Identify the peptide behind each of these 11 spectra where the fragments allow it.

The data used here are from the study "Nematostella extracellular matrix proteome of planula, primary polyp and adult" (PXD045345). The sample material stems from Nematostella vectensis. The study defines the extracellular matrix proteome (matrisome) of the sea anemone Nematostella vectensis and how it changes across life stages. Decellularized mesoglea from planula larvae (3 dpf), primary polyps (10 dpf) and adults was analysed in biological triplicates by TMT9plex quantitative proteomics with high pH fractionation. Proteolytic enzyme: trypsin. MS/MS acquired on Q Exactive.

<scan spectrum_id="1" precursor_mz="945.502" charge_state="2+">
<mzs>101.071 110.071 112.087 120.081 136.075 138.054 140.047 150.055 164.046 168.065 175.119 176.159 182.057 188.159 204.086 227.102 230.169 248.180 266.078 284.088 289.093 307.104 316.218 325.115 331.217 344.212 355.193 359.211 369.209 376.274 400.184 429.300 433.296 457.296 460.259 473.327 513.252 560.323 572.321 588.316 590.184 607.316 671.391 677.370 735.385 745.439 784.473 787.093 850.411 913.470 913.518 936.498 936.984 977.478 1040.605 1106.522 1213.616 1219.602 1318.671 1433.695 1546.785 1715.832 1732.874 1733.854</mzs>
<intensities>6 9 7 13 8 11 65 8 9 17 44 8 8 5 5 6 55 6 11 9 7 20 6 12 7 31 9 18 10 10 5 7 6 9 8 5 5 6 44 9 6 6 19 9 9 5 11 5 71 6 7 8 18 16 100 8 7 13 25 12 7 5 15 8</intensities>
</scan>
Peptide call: (+229.16)-ETQFDPGPSSTLILR
Confidence: 0.45
Alternative assignments: n/a
Peak labels:
- 175.119: y1 +R
- 1040.605: y10
- 359.211: b1 +(+229.16)-E
- 460.259: b2 +T
- 588.316: b3 +Q
- 735.385: b4 +F
- 850.411: b5 +D
- 331.217: a1
- 560.323: a3
- 936.498: precursor-H2O^2+
- 101.071: imm(Q)
- 112.087: imm(R-NH3)
- 120.081: imm(F)
- 230.169: tag ion

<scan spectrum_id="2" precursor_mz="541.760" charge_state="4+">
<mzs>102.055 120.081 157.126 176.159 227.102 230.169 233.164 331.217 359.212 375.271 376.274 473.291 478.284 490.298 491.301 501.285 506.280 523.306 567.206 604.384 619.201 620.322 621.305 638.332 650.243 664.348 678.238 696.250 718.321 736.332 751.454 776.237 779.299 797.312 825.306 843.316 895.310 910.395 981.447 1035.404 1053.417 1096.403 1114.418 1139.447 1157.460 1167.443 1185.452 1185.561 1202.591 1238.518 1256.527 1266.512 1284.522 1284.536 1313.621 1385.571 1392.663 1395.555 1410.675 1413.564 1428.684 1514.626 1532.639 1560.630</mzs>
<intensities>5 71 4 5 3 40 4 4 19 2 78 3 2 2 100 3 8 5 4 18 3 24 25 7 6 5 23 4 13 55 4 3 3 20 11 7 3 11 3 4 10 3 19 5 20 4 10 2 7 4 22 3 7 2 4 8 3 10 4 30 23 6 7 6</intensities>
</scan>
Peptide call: (+229.16)-EFDDPENAVEFLDK(+229.16) with a calcium ion in place of two protons (+37.947 Da); the site is not settled
Confidence: 0.90
Alternative assignments: n/a
Peak labels:
- 376.274: y1 +K(+229.16)
- 491.301: y2 +D
- 604.384: y3 +L
- 751.454: y4 +F
- 1428.684: y10
- 359.212: b1 +(+229.16)-E
- 506.280: b2 +F
- 621.305: b3 +D
- 736.332: b4 +D
- 1114.418: b7 +PE(+37.95)N
- 1185.452: b8 +A
- 1284.522: b9 +V
- 1413.564: b10 +E
- 1560.630: b11 +F
- 473.291: y2-H2O
- 1313.621: y9-H2O
- 1410.675: y10-H2O
- 718.321: b4-H2O
- 1096.403: b7-H2O
- 1167.443: b8-H2O
- 1266.512: b9-H2O
- 1395.555: b10-H2O
- 331.217: a1
- 478.284: a2
- 1157.460: a8
- 1256.527: a9
- 1385.571: a10
- 1532.639: a11
- 678.238: int. PE(+37.95)NAVE
- 102.055: imm(E)
- 120.081: imm(F)
- 230.169: tag ion

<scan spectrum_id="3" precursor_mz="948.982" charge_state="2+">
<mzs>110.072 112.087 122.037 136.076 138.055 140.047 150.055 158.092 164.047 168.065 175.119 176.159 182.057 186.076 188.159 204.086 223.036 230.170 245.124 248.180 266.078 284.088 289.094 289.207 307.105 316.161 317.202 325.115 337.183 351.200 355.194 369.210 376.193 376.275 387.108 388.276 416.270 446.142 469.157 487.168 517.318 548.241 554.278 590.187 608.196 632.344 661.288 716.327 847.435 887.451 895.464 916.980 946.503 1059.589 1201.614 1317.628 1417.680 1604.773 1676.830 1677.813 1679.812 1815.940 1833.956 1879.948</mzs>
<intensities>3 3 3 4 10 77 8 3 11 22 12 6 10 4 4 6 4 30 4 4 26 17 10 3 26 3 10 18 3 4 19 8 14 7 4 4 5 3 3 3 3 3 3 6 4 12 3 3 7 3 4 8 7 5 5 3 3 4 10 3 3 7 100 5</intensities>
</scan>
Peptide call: (+229.16)-SVTDTNVILSM(+15.99)DNSR
Confidence: 0.90
Alternative assignments: n/a
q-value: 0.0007
Peak labels:
- 175.119: y1 +R
- 376.193: y3 +NS
- 317.202: b1 +(+229.16)-S
- 416.270: b2 +V
- 517.318: b3 +T
- 632.344: b4 +D
- 847.435: b6 +TN
- 946.503: b7 +V
- 1059.589: b8 +I
- 158.092: y1-NH3
- 245.124: y2-NH3
- 661.288: y6-CH4SO
- 887.451: y8-CH4SO
- 1201.614: y11-CH4SO
- 289.207: a1
- 388.276: a2
- 916.980: precursor-CH4SO^2+
- 112.087: imm(R-NH3)
- 230.170: tag ion

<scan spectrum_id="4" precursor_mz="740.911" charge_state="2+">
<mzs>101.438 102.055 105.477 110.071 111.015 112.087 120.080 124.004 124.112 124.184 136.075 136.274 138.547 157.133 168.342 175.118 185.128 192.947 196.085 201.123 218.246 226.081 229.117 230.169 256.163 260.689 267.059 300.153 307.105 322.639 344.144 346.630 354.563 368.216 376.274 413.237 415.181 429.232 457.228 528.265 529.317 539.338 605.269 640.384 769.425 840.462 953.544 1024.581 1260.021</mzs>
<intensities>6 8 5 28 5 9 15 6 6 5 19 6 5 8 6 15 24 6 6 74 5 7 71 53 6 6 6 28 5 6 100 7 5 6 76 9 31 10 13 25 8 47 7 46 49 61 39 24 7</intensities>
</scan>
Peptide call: DLDIALAETYK(+229.16)
Confidence: 0.99
Alternative assignments: n/a
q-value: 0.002
Peak labels:
- 376.274: y1 +K(+229.16)
- 539.338: y2 +Y
- 640.384: y3 +T
- 769.425: y4 +E
- 840.462: y5 +A
- 953.544: y6 +L
- 1024.581: y7 +A
- 229.117: b2 +DL
- 344.144: b3 +D
- 457.228: b4 +I
- 528.265: b5 +A
- 201.123: a2
- 429.232: a4
- 157.133: int. IA-CO
- 185.128: int. IA
- 256.163: int. ALA
- 300.153: int. DIA
- 413.237: int. LDIA
- 102.055: imm(E)
- 136.075: imm(Y)
- 230.169: tag ion

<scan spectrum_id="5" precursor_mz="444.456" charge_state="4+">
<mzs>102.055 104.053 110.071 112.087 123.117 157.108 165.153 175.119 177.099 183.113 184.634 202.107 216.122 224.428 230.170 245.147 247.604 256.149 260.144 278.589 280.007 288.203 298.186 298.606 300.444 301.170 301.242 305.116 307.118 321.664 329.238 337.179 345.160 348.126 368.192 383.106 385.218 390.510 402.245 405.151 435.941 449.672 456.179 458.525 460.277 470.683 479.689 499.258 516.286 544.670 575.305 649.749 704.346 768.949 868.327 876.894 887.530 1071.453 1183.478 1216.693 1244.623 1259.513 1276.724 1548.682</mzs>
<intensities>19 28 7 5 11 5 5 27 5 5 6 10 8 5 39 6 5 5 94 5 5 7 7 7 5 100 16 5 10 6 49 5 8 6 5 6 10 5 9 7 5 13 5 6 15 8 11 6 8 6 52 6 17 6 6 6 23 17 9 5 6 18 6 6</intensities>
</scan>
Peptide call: (+229.16)-VMDELASMDNNIR with a calcium ion in place of two protons (+37.947 Da); the site is not settled
Confidence: 0.90
Alternative assignments: n/a
Peak labels:
- 175.119: y1 +R
- 288.203: y2 +I
- 402.245: y3 +N
- 516.286: y4 +N
- 479.689: y8^2+
- 1071.453: y9 +L
- 329.238: b1 +(+229.16)-V
- 460.277: b2 +M
- 575.305: b3 +D
- 704.346: b4 +E
- 1259.513: b9
- 157.108: y1-H2O
- 385.218: y3-NH3
- 499.258: y4-NH3
- 470.683: y8-H2O^2+
- 1183.478: y10-NH3
- 649.749: y11-NH3^2+
- 301.242: a1
- 102.055: imm(E)
- 104.053: imm(M)
- 112.087: imm(R-NH3)
- 230.170: tag ion

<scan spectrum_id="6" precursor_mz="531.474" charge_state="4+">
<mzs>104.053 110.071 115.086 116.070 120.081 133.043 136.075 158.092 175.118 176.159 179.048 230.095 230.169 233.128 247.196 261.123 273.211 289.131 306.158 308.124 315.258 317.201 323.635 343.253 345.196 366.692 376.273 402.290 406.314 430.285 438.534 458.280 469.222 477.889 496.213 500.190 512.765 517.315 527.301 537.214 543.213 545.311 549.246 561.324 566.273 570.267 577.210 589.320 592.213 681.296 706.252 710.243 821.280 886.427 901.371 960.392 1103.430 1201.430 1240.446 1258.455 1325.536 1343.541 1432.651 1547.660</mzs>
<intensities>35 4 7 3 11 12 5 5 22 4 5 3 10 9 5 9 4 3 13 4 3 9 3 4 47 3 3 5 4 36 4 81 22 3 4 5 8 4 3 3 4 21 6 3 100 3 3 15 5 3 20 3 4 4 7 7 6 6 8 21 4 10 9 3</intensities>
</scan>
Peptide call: (+229.16)-DLMPC(+57.02)DSDGLADPYMR plus a calcium ion in place of two protons (+37.947 Da), site not determined
Confidence: 0.90
Alternative assignments: n/a
Peak labels:
- 175.118: y1 +R
- 306.158: y2 +M
- 469.222: y3 +Y
- 566.273: y4 +P
- 681.296: y5 +D
- 345.196: b1 +(+229.16)-D
- 458.280: b2 +L
- 589.320: b3 +M
- 1201.430: b8
- 1258.455: b9 +G
- 158.092: y1-NH3
- 289.131: y2-NH3
- 549.246: y4-NH3
- 710.243: y12-H2O^2+
- 1240.446: b9-H2O
- 317.201: a1
- 430.285: a2
- 561.324: a3
- 233.128: int. PY-CO
- 261.123: int. PY
- 104.053: imm(M)
- 133.043: imm(C(cam))
- 136.075: imm(Y)
- 230.169: tag ion

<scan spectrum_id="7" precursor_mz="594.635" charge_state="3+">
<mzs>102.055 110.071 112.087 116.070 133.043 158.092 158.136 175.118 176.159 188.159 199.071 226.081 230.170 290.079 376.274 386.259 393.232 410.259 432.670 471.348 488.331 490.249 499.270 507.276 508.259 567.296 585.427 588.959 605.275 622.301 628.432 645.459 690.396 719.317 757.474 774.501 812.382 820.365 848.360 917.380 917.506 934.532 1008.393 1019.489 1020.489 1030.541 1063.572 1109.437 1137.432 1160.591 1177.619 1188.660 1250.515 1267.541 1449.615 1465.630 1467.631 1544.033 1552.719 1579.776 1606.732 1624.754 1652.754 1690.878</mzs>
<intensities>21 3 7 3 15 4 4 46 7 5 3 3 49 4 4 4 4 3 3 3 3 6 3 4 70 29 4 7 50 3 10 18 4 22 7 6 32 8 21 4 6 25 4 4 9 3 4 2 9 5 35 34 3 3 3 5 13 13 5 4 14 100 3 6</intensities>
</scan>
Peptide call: (+229.16)-N(-17.03)YDNEC(+57.02)ELK(+229.16)R
Confidence: 0.70
Alternative assignments: n/a
Peak labels:
- 175.118: y1 +R
- 645.459: y3 +LK(+229.16)
- 774.501: y4 +E
- 934.532: y5 +C(+57.02)
- 1063.572: y6 +E
- 1177.619: y7 +N
- 490.249: b2 +(+229.16)-N(-17.03)Y
- 605.275: b3 +D
- 719.317: b4 +N
- 848.360: b5 +E
- 1008.393: b6 +C(+57.02)
- 1137.432: b7 +E
- 1250.515: b8 +L
- 158.092: y1-NH3
- 628.432: y3-NH3
- 757.474: y4-NH3
- 917.506: y5-NH3
- 1160.591: y7-NH3
- 820.365: a5
- 1109.437: a7
- 588.959: precursor-NH3^3+
- 102.055: imm(E)
- 112.087: imm(R-NH3)
- 133.043: imm(C(cam))
- 230.170: tag ion

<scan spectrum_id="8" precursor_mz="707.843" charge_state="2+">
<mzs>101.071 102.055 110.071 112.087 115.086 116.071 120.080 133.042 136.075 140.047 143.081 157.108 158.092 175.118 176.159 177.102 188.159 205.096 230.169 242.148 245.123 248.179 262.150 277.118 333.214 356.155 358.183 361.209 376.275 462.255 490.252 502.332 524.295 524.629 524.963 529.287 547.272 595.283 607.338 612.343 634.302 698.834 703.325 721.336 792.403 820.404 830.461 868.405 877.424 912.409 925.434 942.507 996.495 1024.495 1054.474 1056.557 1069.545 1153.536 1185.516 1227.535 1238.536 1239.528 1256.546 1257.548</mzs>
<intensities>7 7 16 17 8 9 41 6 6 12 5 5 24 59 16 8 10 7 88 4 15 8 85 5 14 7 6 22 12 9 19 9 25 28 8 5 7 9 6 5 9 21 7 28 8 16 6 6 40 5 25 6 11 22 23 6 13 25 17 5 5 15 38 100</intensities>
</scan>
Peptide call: (+229.16)-MEGSSVGFESR
Confidence: 0.99
Alternative assignments: n/a
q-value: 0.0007
Peak labels:
- 175.118: y1 +R
- 262.150: y2 +S
- 595.283: y5 +GFE
- 868.405: y8 +SSV
- 925.434: y9 +G
- 1054.474: y10 +E
- 361.209: b1 +(+229.16)-M
- 490.252: b2 +E
- 547.272: b3 +G
- 634.302: b4 +S
- 721.336: b5 +S
- 820.404: b6 +V
- 877.424: b7 +G
- 1024.495: b8 +F
- 1153.536: b9 +E
- 157.108: y1-H2O
- 158.092: y1-NH3
- 245.123: y2-NH3
- 703.325: b5-H2O
- 333.214: a1
- 462.255: a2
- 996.495: a8
- 698.834: precursor-H2O^2+
- 177.102: int. GF-CO
- 205.096: int. GF
- 277.118: int. FE
- 102.055: imm(E)
- 112.087: imm(R-NH3)
- 120.080: imm(F)
- 230.169: tag ion

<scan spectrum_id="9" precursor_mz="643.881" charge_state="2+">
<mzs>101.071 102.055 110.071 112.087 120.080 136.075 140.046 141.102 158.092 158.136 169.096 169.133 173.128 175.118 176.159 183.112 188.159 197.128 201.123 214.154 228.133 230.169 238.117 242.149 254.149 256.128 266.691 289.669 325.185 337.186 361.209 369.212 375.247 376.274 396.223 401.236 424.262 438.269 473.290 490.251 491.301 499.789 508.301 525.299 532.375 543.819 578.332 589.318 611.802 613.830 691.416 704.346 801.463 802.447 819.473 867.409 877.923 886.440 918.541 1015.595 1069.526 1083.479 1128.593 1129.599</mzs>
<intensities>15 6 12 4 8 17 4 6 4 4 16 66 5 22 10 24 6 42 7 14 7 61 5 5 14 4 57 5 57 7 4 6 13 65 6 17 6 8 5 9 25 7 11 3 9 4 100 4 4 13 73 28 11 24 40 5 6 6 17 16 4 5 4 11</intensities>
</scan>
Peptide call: LSAPVQLSDK(+229.16)
Confidence: 0.99
Alternative assignments: n/a
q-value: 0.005
Peak labels:
- 376.274: y1 +K(+229.16)
- 491.301: y2 +D
- 578.332: y3 +S
- 691.416: y4 +L
- 819.473: y5 +Q
- 918.541: y6 +V
- 1015.595: y7 +P
- 508.301: y7^2+
- 543.819: y8^2+ +A
- 201.123: b2 +LS
- 369.212: b4 +AP
- 473.290: y2-H2O
- 801.463: y5-H2O
- 802.447: y5-NH3
- 401.236: y5-H2O^2+
- 499.789: y7-NH3^2+
- 183.112: b2-H2O
- 254.149: b3-H2O
- 173.128: a2
- 141.102: int. AP-CO
- 169.096: int. AP
- 169.133: int. PV-CO
- 197.128: int. PV
- 214.154: int. QL-CO
- 228.133: int. VQ
- 238.117: int. SAP-H2O
- 242.149: int. QL
- 256.128: int. SAP
- 325.185: int. PVQ
- 396.223: int. APVQ
- 438.269: int. PVQL
- 525.299: int. PVQLS
- 101.071: imm(Q)
- 230.169: tag ion

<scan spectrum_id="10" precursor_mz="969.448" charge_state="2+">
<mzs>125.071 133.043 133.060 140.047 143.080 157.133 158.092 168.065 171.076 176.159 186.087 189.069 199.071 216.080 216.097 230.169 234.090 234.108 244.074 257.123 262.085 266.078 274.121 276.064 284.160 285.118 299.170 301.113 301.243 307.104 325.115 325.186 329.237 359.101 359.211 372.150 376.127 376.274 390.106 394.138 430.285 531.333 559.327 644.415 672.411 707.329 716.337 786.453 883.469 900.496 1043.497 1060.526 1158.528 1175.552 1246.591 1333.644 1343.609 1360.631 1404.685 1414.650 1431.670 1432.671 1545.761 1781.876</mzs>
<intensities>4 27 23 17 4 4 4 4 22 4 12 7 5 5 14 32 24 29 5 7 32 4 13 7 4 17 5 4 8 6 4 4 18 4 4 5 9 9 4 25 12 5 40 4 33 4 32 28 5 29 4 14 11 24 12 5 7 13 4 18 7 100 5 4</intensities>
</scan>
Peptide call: (+229.16)-VTELNNC(+57.02)DANALC(+57.02)TN
Confidence: 0.99
Alternative assignments: n/a
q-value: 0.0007
Peak labels:
- 133.060: y1 +N
- 234.108: y2 +T
- 394.138: y3 +C(+57.02)
- 329.237: b1 +(+229.16)-V
- 430.285: b2 +T
- 559.327: b3 +E
- 672.411: b4 +L
- 786.453: b5 +N
- 900.496: b6 +N
- 1060.526: b7 +C(+57.02)
- 1175.552: b8 +D
- 1246.591: b9 +A
- 1360.631: b10 +N
- 1431.670: b11 +A
- 216.097: y2-H2O
- 376.127: y3-H2O
- 883.469: b6-NH3
- 1043.497: b7-NH3
- 1158.528: b8-NH3
- 1343.609: b10-NH3
- 1414.650: b11-NH3
- 301.243: a1
- 531.333: a3
- 644.415: a4
- 158.092: int. AN-CO
- 186.087: int. AN
- 234.090: int. C(+57.02)T-CO
- 244.074: int. C(+57.02)T-H2O
- 257.123: int. ANA
- 262.085: int. C(+57.02)T
- 274.121: int. LC(+57.02)
- 276.064: int. C(+57.02)D
- 299.170: int. NAL
- 301.113: int. DAN
- 372.150: int. DANA
- 390.106: int. NC(+57.02)D
- 133.043: imm(C(cam))
- 230.169: tag ion

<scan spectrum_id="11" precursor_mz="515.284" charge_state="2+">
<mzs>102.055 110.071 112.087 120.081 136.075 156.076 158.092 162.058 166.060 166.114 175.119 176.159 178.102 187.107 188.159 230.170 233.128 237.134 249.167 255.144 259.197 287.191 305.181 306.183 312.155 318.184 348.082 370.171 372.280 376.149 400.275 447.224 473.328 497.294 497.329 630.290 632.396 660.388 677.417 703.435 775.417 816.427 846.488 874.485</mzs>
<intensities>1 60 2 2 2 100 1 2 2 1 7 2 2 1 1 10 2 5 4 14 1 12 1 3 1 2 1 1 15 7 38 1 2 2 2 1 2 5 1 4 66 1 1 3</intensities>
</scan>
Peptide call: (+229.16)-GLPYDVH
Confidence: 0.98
Alternative assignments: n/a
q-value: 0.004
Peak labels:
- 156.076: y1 +H
- 255.144: y2 +V
- 370.171: y3 +D
- 630.290: y5 +PY
- 287.191: b1 +(+229.16)-G
- 400.275: b2 +L
- 497.329: b3 +P
- 660.388: b4 +Y
- 775.417: b5 +D
- 874.485: b6 +V
- 237.134: y2-H2O
- 259.197: a1
- 372.280: a2
- 632.396: a4
- 846.488: a6
- 376.149: int. PYD
- 110.071: imm(H)
- 136.075: imm(Y)
- 230.170: tag ion